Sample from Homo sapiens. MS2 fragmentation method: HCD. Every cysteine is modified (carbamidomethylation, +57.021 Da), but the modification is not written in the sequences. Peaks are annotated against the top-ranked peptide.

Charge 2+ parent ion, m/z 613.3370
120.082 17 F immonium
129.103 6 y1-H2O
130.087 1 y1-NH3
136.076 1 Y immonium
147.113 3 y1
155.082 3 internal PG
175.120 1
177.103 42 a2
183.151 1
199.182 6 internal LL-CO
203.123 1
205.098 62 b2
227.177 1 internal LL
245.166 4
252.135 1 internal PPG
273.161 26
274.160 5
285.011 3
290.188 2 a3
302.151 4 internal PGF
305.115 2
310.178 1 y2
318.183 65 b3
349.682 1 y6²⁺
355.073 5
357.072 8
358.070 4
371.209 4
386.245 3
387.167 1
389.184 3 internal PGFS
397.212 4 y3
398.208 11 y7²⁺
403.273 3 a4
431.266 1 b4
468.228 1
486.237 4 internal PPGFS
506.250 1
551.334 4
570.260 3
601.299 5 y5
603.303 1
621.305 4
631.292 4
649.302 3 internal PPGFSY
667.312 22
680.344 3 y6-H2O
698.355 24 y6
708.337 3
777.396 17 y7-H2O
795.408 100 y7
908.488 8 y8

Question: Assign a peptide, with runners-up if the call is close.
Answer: GFLLPPGFSYK - 0.99

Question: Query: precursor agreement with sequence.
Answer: theoretical_mz=613.3344; error=+4.2 ppm.

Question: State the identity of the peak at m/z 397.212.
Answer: The ion y3 gives the peak at m/z 397.212; it corresponds to the last 3 residues (SYK), charge 1+.

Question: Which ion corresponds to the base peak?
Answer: mz=795.408; ion=y7; description=the last 7 residues (PPGFSYK), charge 1+

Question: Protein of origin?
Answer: Transcription factor SOX-5 (SOX5, P35711), residues 297 to 307.